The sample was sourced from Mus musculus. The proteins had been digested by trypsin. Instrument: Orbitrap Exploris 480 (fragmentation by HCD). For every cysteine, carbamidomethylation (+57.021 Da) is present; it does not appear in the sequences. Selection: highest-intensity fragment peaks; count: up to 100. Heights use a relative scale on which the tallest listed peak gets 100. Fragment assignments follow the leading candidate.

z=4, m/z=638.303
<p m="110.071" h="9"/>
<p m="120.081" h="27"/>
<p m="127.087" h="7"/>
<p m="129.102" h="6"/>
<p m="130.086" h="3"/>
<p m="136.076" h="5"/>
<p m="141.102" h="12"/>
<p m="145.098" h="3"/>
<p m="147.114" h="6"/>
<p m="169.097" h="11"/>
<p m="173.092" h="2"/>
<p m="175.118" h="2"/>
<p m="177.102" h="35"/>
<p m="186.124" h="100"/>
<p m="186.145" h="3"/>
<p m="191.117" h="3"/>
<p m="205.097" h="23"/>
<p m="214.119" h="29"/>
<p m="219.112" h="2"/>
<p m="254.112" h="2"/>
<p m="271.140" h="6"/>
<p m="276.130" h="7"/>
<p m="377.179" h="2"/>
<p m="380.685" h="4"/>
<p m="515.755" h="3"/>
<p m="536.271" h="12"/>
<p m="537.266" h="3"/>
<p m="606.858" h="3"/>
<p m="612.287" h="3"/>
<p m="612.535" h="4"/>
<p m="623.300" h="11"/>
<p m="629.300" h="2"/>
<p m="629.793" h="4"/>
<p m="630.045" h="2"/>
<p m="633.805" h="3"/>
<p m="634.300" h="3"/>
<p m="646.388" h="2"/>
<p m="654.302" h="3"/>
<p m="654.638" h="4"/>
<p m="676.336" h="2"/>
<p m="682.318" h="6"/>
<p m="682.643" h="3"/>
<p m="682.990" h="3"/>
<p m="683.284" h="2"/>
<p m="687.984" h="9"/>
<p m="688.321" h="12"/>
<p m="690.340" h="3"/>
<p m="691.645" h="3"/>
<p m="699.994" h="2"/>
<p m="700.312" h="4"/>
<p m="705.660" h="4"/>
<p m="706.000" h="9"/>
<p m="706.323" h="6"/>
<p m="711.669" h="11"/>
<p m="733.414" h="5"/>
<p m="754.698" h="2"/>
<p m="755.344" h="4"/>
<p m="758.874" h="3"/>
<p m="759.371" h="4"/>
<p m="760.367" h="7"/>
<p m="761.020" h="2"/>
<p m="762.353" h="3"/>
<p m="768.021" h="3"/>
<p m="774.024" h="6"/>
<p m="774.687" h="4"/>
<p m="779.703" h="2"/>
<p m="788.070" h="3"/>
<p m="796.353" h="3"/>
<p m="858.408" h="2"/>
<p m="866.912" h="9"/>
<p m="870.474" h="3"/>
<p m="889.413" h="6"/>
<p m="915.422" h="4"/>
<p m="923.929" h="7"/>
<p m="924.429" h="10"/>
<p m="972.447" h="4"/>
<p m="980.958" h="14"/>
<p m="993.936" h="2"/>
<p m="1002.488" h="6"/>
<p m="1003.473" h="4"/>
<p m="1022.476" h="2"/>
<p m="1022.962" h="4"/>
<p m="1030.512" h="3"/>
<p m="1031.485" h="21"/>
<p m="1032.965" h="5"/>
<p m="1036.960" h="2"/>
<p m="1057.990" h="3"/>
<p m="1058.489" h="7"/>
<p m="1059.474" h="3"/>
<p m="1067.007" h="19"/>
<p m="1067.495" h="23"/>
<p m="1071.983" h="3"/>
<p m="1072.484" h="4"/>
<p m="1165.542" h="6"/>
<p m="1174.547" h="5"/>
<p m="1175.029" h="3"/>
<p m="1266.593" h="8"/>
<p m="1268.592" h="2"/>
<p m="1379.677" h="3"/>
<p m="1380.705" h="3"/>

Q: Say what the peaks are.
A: 110.071: Imm-H | 120.081: Imm-F | 129.102: y1-H2O+ | 130.086: y1-NH3+ | 136.076: Imm-Y | 145.098: internal AT-CO | 147.114: y1+ | 173.092: internal AT | 177.102: internal GF-CO | 186.124: a2+ | 191.117: internal FA-CO | 205.097: internal GF | 214.119: b2+ | 219.112: internal FA | 254.112: b3-NH3+ | 271.140: b3+ | 377.179: internal GFAT | 380.685: y6++ | 536.271: y4+ | 623.300: y5+ | 633.805: y10++ | 634.300: b12-NH3++ | 654.302: y16+++ | 654.638: y16+++ iso1 | 687.984: y17+++ | 688.321: y17+++ iso1 | 690.340: y11++ | 711.669: y18+++ | 758.874: y12++ | 759.371: y12++ iso1 | 760.367: y6+ | 779.703: y20+++ | 858.408: y14-NH3++ | 866.912: y14++ | 889.413: y7+ | 915.422: y15-NH3++ | 923.929: y15++ | 924.429: y15++ iso1 | 972.447: y16-NH3++ | 980.958: y16++ | 1002.488: y8+ | 1022.476: y17-H2O++ | 1022.962: y17-NH3++ | 1031.485: y17++ | 1057.990: y18-H2O++ | 1058.489: y18-NH3++ | 1067.007: y18++ | 1165.542: y9+ | 1266.593: y10+ | 1379.677: y11+

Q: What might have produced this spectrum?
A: NVGFATNNSEHITYLEHSPYEK
Confidence: 0.99

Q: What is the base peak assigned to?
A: The ion at m/z 186.124 is a2+, corresponding to the first 2 residues (NV), charge 1+, minus CO.

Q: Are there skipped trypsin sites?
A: Zero missed sites.